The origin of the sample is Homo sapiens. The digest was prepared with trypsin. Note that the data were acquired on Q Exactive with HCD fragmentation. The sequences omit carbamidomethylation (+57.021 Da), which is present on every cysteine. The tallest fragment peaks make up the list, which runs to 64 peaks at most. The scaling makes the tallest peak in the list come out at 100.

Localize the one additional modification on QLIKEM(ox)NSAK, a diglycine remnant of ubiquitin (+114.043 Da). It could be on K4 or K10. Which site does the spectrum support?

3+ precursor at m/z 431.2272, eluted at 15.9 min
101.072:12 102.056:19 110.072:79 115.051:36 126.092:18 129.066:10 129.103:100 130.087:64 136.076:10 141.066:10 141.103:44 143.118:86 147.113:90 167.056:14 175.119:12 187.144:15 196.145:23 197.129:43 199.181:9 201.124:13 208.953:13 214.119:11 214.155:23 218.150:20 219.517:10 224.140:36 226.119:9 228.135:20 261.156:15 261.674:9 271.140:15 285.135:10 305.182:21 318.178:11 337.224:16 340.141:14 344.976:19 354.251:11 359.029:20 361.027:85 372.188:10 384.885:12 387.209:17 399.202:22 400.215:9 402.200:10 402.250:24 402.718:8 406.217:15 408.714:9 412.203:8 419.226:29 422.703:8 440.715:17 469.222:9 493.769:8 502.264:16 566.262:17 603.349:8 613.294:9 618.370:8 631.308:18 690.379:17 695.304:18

When tested against y_1 at 147.113, y_2 at 218.150 and y_3 at 305.182, the placement at K4 holds and the placement at K10 does not. The modification is on K4: QLIK(gg)EM(ox)NSAK.

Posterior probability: 0.99
Explained peaks:
129.103  y_1-H2O
147.113  y_1
130.087  y_1-NH3
224.140  b_2-H2O
419.226  y_4
214.155  a_2
305.182  y_3
218.150  y_2
102.056  immonium E
631.308  y_6-CH4SO
695.304  y_6
566.262  y_5
502.264  y_5-CH4SO
337.224  b_3-H2O
201.124  y_2-NH3
101.072  a_1
402.200  y_4-NH3
469.222  y_7²⁺